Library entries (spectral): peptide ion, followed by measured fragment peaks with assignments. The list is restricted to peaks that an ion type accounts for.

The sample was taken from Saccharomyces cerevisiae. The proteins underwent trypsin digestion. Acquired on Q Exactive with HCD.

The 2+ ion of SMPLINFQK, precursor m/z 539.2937
  84.045 3% imm Q-NH3
  84.081 15% imm K-NH3
  86.097 65% imm L/I
  87.056 11% imm N
  101.071 5% imm Q
  104.053 4% imm M
  120.081 22% imm F
  129.102 34% y1-H2O+
  130.086 10% y1-NH3+
  147.112 27% y1+
  183.149 63% int PL-CO
  191.084 95% a2+
  211.144 47% int PL
  219.079 27% b2+
  228.134 3% int IN
  275.171 3% y2+
  324.227 10% int PLI
  390.175 4% int NFQ
  422.241 11% y3+
  430.254 100% y7++
  438.271 5% int PLIN
  536.282 25% y4+
  585.339 13% int PLINF
  649.364 71% y5+
  762.447 39% y6+
  859.501 67% y7+
Posterior probability: 0.99

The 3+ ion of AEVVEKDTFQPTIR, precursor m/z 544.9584
  120.080 35% imm F
  158.091 10% y1-NH3+
  171.149 11% int VV-CO
  173.092 72% a2+
  175.118 27% y1+
  199.144 15% int VV
  201.086 68% b2+
  201.124 12% int EV-CO
  229.118 9% int EV
  300.155 33% b3+
  486.303 100% y4+
  553.309 9% y9++
  614.362 23% y5+
  617.828 11% y10++
  761.429 45% y6+
  862.478 13% y7+
  977.502 32% y8+
Posterior probability: 0.99

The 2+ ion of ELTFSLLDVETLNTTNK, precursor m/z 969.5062
  201.125 11% int SL
  215.138 37% a2+
  243.133 18% b2+
  326.171 46% b3-H2O+
  336.154 13% int TFS
  560.274 18% b5-H2O+
  577.295 48% y5+
  673.356 17% b6-H2O+
  691.364 17% b6+
  786.434 17% b7-H2O+
  791.423 21% y7+
  920.464 46% y8+
  1134.565 100% y10+
  1247.635 81% y11+
  1360.728 17% y12+
  1447.758 44% y13+
Posterior probability: 0.99

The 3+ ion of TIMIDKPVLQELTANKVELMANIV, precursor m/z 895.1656
  186.087 18% int AN
  187.143 100% a2+
  200.138 26% int NI-CO
  215.138 66% b2+
  217.135 10% int IM-CO
  228.133 19% int NI
  231.169 18% y2+
  244.128 6% int DK
  245.131 9% int IM
  299.169 13% int ANI
  317.127 11% int MAN
  346.177 38% b3+
  360.156 9% int MID
  430.210 8% int LMAN
  459.261 17% b4+
  488.251 7% int MIDK
  574.288 14% b5+
  634.845 8% b11++
  643.339 6% y6-NH3+
  684.372 7% b6-H2O+
  702.382 7% b6+
  898.507 13% b8+
  948.026 10% b17++
  1011.583 14% b9+
  1012.559 37% b18++
  1060.583 8% b19-NH3++
  1069.094 29% b19++
  1134.616 6% b20++
  1139.636 12% b10+
  1218.653 6% b22-NH3++
  1227.165 25% b22++
  1268.676 15% b11+
  1381.771 12% b12+
  1482.815 9% b13+
  1553.858 10% b14+
  1667.902 8% b15+
Posterior probability: 0.99